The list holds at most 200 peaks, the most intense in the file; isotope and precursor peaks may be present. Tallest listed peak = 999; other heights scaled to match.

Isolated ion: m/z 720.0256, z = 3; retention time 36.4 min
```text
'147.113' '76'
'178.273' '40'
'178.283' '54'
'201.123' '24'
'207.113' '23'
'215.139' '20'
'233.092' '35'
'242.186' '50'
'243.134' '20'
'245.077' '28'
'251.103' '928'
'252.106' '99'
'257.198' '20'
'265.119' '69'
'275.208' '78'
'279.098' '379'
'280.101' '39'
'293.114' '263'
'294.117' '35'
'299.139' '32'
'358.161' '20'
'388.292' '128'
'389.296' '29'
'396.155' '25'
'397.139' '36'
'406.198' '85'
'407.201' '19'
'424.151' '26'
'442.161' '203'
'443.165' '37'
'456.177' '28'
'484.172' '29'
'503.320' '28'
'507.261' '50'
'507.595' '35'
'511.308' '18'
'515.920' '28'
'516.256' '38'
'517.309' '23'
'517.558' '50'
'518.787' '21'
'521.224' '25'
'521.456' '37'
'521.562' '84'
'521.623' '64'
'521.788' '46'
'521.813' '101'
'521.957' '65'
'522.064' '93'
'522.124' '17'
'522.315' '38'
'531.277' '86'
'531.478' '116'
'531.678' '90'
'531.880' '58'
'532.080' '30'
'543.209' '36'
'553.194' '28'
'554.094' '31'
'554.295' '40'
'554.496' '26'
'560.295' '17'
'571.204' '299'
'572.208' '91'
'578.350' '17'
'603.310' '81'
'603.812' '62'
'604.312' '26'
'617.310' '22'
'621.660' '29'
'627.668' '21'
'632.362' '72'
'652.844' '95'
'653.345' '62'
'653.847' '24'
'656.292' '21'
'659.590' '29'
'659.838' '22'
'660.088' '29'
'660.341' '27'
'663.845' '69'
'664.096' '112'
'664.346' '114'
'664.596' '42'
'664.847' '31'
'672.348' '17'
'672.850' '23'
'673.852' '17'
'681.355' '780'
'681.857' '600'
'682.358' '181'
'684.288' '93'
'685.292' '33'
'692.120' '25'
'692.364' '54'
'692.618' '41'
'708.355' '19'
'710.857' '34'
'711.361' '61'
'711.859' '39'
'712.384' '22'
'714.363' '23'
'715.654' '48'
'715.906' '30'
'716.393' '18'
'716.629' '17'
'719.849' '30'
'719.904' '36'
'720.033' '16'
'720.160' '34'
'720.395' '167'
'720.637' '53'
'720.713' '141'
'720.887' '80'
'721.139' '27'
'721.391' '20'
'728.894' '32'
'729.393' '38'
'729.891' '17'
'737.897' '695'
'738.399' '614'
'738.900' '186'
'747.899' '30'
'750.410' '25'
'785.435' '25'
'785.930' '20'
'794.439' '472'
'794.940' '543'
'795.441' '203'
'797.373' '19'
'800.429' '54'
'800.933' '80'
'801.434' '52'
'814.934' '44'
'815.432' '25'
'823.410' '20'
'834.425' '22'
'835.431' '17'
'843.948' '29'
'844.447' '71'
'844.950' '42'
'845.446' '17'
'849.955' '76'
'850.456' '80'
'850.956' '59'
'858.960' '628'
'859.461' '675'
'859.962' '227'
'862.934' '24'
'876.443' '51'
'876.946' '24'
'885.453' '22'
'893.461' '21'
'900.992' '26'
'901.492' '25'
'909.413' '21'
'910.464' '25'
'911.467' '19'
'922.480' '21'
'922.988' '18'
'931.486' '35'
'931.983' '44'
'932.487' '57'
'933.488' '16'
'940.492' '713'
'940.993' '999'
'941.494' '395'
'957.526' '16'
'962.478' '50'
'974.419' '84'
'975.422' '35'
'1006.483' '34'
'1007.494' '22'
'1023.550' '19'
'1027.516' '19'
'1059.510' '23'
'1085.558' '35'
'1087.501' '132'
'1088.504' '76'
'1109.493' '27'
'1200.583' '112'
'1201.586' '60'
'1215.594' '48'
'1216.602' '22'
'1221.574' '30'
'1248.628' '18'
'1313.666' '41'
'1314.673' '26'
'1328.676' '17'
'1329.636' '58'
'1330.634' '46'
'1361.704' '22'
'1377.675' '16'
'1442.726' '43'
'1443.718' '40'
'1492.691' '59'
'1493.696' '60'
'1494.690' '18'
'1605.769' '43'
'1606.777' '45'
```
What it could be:
1. DYYEILGVSRGASDEDLKK | 99%
Modifications: none; Precursor error: -1.9 ppm; Cleavages seen: 14 of 18; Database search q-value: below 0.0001
Matched peaks:
147.113: y(1)
215.139: int(EI-CO)
242.186: int(LK)
243.134: int(EI)
245.077: int(DE)
251.103: a(2)
252.106: a(2) isotope
257.198: y(2)-H2O
265.119: int(YE-CO)
275.208: y(2)
279.098: b(2)
280.101: b(2) isotope
293.114: int(YE)
294.117: int(YE) isotope
358.161: int(EDL)
388.292: y(3)
389.296: y(3) isotope
406.198: int(YEI)
407.201: int(YEI) isotope
424.151: b(3)-H2O
442.161: b(3)
443.165: b(3) isotope
456.177: int(YYE)
503.320: y(4)
543.209: a(4)
553.194: b(4)-H2O
571.204: b(4)
572.208: b(4) isotope
603.310: y(11)^2+
603.812: y(11)^2+ isotope
604.312: y(11)^2+ 2nd isotope
632.362: y(5)
652.844: y(12)^2+
653.345: y(12)^2+ isotope
653.847: y(12)^2+ 2nd isotope
656.292: a(5)
672.348: y(13)-H2O^2+
672.850: y(13)-H2O^2+ isotope
681.355: y(13)^2+
681.857: y(13)^2+ isotope
682.358: y(13)^2+ 2nd isotope
684.288: b(5)
685.292: b(5) isotope
728.894: y(14)-H2O^2+
729.393: y(14)-H2O^2+ isotope
729.891: y(14)-H2O^2+ 2nd isotope
737.897: y(14)^2+
738.399: y(14)^2+ isotope
738.900: y(14)^2+ 2nd isotope
785.435: y(15)-H2O^2+
785.930: y(15)-H2O^2+ isotope
794.439: y(15)^2+
794.940: y(15)^2+ isotope
795.441: y(15)^2+ 2nd isotope
797.373: b(6)
834.425: y(7)
835.431: y(7) isotope
849.955: y(16)-H2O^2+
850.456: y(16)-H2O^2+ isotope
850.956: y(16)-H2O^2+ 2nd isotope
858.960: y(16)^2+
859.461: y(16)^2+ isotope
859.962: y(16)^2+ 2nd isotope
931.486: y(17)-H2O^2+
931.983: y(17)-NH3^2+
932.487: y(17)-NH3^2+ isotope
940.492: y(17)^2+
940.993: y(17)^2+ isotope
941.494: y(17)^2+ 2nd isotope
962.478: y(9)
1006.483: b(18)^2+
1361.704: y(13)

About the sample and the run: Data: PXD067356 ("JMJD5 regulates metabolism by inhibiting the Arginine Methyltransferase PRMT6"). The study covers Homo sapiens and Mus musculus. Sample conditions: genotype: JMJD5 catalytically dead mutant. Proteins were cut into peptides with trypsin. Precursors were fragmented using HCD; instrument: Orbitrap Fusion Lumos.